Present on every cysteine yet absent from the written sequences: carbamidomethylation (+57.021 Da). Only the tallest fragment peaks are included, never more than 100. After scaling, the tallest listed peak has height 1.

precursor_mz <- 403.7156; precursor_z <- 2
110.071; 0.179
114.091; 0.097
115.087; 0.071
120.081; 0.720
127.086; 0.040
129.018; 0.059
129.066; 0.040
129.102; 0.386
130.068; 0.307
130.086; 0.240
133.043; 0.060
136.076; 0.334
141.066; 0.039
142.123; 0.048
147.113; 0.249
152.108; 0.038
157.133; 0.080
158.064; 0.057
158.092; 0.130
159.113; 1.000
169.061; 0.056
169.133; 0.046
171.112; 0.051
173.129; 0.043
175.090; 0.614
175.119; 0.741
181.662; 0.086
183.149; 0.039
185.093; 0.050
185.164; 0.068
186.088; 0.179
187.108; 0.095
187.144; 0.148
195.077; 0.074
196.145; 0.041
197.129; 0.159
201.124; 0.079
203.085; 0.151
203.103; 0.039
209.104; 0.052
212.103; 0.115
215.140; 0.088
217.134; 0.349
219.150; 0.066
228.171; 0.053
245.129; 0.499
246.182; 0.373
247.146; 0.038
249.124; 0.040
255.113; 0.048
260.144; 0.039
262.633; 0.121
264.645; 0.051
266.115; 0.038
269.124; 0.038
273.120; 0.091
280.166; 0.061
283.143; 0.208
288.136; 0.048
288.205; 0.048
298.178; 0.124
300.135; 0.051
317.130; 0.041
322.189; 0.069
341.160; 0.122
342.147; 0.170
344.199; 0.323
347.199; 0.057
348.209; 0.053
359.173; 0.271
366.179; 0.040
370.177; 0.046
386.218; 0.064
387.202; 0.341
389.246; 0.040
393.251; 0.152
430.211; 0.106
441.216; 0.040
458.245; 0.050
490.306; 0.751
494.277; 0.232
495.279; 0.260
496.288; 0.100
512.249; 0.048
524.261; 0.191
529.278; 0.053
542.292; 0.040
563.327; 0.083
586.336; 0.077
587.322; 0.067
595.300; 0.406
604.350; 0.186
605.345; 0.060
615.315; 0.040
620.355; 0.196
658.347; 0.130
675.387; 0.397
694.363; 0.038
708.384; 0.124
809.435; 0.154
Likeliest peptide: MANPFVK - almost certain
Formula: C37H59N9O9S; Monoisotopic mass: 805.4156 Da; Protein match: PspA protein (pspA, P9WHP5); Residues the ladder does not order: none
Matched peaks: 120.081 imm F, 129.102 y1-H2O, 130.086 y1-NH3, 147.113 y1, 175.090 a2, 203.085 b2, 228.171 y2-H2O, 246.182 y2, 283.143 int(ANP), 317.130 b3, 344.199 int(PFV), 359.173 int(NPF), 393.251 y3, 430.211 int(ANPF), 458.245 int(NPFV), 490.306 y4, 587.322 y5-NH3, 604.350 y5, 675.387 y6

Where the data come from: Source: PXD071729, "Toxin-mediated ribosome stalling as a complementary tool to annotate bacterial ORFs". Sample: Mycobacterium tuberculosis H37Rv. Protein cleavage by trypsin. The mass spectrometer used for acquisition was Orbitrap Eclipse.